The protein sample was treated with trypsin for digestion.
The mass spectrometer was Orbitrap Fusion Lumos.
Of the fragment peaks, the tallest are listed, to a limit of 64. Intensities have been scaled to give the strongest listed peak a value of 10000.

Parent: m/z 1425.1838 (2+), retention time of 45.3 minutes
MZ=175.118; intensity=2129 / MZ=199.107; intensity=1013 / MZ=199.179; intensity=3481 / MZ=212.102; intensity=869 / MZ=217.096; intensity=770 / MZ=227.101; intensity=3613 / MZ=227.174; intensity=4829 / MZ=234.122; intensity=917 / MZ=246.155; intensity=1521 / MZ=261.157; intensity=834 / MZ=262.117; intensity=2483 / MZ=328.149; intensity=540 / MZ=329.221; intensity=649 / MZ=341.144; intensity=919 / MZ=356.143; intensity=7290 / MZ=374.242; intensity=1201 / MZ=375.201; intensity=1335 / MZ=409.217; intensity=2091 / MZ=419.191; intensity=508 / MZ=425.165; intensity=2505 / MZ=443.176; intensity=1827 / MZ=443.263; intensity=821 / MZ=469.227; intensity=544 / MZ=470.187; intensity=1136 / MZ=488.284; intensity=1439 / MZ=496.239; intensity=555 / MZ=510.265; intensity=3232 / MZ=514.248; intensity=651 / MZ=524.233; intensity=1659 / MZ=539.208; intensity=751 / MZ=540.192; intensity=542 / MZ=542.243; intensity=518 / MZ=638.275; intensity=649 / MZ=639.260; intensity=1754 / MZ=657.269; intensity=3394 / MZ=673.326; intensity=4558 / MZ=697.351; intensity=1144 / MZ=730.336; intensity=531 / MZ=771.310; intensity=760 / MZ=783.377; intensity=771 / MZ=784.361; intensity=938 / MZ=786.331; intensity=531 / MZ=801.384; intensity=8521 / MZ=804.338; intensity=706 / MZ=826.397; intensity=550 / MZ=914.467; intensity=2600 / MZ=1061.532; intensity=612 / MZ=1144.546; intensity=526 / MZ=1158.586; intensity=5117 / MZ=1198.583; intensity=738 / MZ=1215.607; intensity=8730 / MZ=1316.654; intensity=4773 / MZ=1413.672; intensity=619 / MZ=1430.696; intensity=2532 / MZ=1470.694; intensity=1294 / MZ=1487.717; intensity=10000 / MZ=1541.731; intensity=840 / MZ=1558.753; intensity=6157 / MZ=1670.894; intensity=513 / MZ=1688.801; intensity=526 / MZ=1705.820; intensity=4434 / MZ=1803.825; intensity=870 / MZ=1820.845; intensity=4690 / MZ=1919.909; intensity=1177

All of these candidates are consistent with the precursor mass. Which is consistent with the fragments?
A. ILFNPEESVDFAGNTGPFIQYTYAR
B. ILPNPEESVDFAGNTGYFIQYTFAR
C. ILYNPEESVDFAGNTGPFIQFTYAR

The peptide is ILFNPEESVDFAGNTGPFIQYTYAR (A). Compare the matched b and y ions: 21 for A, 3 for B and 5 for C.

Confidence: 0.99
Fragment matches: y1+ (175.118), y2+ (246.155), y3+ (409.217), y4+ (510.265), y5+ (673.326), y6+ (801.384), y7+ (914.467), y8+ (1061.532), y9+ (1158.586), y10+ (1215.607), y11+ (1316.654), y12+ (1430.696), y13+ (1487.717), y14+ (1558.753), y15+ (1705.820), y16+ (1820.845), y17+ (1919.909), b2+ (227.174), b3+ (374.242), b4+ (488.284), b10+ (1144.546), y6-H2O+ (783.377), y6-NH3+ (784.361), y10-NH3+ (1198.583), y12-NH3+ (1413.672), y13-NH3+ (1470.694), y14-NH3+ (1541.731), y15-NH3+ (1688.801), y16-NH3+ (1803.825), b6-NH3+ (697.351), b7-NH3+ (826.397), a2+ (199.179), internal-PE-CO (199.107), internal-NP (212.102), internal-PE (227.101), internal-FN-CO (234.122), internal-LF (261.157), internal-FN (262.117), internal-NPE (341.144), internal-PEE (356.143), internal-LFN (375.201), internal-PEES (443.176), internal-NPEE (470.187), internal-PEESV (542.243), internal-PEESVD (657.269)